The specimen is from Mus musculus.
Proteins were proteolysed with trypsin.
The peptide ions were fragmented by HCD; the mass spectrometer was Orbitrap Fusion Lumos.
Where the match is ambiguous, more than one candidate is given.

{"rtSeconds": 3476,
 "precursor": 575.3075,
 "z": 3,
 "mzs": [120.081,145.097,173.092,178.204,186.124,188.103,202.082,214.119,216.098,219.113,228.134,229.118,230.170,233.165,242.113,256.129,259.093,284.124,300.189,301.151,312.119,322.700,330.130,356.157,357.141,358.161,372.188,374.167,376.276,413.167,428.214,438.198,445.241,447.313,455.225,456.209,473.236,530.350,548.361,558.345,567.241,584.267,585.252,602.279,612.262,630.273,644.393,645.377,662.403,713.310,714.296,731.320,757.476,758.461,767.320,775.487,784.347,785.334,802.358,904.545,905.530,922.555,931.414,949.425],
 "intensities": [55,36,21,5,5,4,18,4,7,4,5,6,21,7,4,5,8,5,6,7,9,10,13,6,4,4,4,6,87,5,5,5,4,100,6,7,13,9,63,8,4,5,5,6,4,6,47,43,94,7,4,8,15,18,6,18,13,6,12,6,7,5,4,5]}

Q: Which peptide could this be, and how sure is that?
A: {"TASNVEEAFINTAK[+229.1629]": "99%"}

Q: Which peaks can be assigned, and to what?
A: 447.31 y2, 662.40 y4, 376.28 y1, 548.36 y3, 120.08 imm F, 644.39 y4-H2O, 645.38 y4-NH3, 145.10 a2, 173.09 b2, 230.17 tag ion, 775.49 y5, 758.46 y5-NH3, 202.08 int SN, 757.48 y5-H2O, 784.35 b8-H2O, 473.24 b5, 330.13 int EEA, 802.36 b8, 322.70 y4-H2O^2+, 312.12 int EEA-H2O, 530.35 y3-H2O, 259.09 int EE, 731.32 b7, 905.53 y6-NH3, 301.15 int SNV, 456.21 b5-NH3, 216.10 int NT, 713.31 b7-H2O, 904.55 y6-H2O, 356.16 b4-H2O, 229.12 int VE, 455.23 b5-H2O, 785.33 b8-NH3, 374.17 b4, 602.28 b6, 922.56 y6, 584.27 b6-H2O, 228.13 int IN, 585.25 b6-NH3, 186.12 int NV-CO, 949.43 b9, 242.11 b3-H2O, 188.10 int NT-CO, 931.41 b9-H2O, 714.30 b7-NH3, 214.12 int NV, 445.24 a5, 358.16 int VEE, 219.11 int AF, 372.19 int ASNV, 357.14 b4-NH3

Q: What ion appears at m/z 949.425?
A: At m/z 949.425: b9, corresponding to the first 9 residues (TASNVEEAF), charge 1+.

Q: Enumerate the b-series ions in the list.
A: b2, b4, b5, b6, b7, b8 and b9.

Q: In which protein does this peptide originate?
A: Ras-related protein Rab-2A (Rab2a, P53994), residues 152 to 165.